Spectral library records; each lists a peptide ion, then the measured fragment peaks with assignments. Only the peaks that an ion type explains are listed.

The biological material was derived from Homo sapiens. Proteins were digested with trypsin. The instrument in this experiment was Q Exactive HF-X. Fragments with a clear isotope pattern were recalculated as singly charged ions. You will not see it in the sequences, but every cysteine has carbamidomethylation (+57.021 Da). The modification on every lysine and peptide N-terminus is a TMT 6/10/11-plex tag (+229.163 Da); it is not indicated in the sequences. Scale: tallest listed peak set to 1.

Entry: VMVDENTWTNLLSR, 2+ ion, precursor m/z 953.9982
- 102.055;0.079 imm E
- 159.092;0.142 imm W
- 175.120;0.205 y1
- 230.171;1.000 tag ion
- 301.245;0.206 a1
- 329.240;0.243 b1
- 460.280;0.164 b2
- 559.349;0.054 b3
- 674.377;0.121 b4
- 917.462;0.059 b6
- 1018.511;0.074 b7
- 1233.627;0.097 y10
Confidence: firm

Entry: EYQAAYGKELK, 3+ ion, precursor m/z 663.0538
- 101.071;0.069 imm Q
- 136.076;0.078 imm Y
- 230.171;1.000 tag ion
- 331.219;0.113 a1
- 359.214;0.224 b1
- 376.277;0.292 y1
- 489.361;0.091 y2
- 522.278;0.094 b2
- 650.337;0.113 b3
- 721.374;0.115 b4
- 792.410;0.114 b5
- 1032.684;0.077 y5
- 1195.746;0.103 y6
- 1266.784;0.069 y7
Confidence: firm